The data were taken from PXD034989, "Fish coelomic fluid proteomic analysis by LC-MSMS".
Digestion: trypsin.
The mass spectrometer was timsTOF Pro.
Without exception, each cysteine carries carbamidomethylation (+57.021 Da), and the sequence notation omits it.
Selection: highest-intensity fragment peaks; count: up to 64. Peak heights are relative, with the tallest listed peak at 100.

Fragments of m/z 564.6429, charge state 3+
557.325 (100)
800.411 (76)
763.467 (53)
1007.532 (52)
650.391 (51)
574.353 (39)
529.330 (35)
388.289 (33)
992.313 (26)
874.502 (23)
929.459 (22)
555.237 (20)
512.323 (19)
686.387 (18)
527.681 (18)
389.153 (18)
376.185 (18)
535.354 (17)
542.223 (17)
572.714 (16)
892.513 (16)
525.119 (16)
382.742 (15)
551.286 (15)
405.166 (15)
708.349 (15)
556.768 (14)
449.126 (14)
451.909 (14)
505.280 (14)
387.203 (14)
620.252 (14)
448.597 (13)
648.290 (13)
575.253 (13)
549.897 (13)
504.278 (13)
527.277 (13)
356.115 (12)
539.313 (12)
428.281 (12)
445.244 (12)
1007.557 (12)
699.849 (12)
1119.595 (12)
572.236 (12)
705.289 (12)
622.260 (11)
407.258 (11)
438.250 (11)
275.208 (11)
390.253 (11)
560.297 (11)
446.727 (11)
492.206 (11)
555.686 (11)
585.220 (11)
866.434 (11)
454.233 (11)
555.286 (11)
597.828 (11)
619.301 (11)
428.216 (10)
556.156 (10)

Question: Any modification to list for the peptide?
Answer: No modifications to list.

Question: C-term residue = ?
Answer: K, lysine.

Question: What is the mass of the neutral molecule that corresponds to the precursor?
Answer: By the relation M = (m/z − 1.00728) × 3, M is 1690.907 Da.

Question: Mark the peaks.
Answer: 557.33 = b5; 800.41 = b7; 763.47 = y6; 1007.53 = y8; 650.39 = y5; 529.33 = a5; 388.29 = y3; 874.50 = y7-H2O; 929.46 = b8; 376.19 = int(LDF); 535.35 = y4; 892.51 = y7; 504.28 = y8++; 539.31 = b5-H2O; 438.25 = y7-NH3++; 275.21 = y2

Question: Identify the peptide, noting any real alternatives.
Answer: KVESLQDELDFLKK
Estimated probability: 0.99
Other possibilities: nothing close

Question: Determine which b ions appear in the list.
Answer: b5, b7 and b8.